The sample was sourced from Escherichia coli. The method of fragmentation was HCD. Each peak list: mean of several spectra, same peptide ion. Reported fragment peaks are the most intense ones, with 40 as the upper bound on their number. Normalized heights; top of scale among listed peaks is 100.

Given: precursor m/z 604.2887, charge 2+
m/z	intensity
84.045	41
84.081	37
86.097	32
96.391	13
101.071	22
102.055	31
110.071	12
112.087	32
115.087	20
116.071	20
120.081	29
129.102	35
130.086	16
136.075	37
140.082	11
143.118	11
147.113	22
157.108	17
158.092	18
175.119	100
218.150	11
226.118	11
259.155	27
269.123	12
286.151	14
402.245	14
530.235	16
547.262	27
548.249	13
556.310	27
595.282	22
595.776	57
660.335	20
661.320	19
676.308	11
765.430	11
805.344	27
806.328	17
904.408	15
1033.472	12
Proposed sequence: RFQDEEVQ[Deamidated]R, fair, 75%; RFQ[Deamidated]DEEVQR, speculative, 25%
Annotation, assuming the first:
175.119: y(1)
661.320: y(5)
547.262: b(4)
676.308: b(5)
805.344: b(6)
904.408: b(7)
1033.472: b(8)
157.108: y(1)-H2O
158.092: y(1)-NH3
286.151: y(2)-H2O
530.235: b(4)-NH3
595.282: p-H2O++
595.776: p-NH3++
84.045: imm. E-H2O
101.071: imm. Q
102.055: imm. E
112.087: imm. R-NH3
120.081: imm. F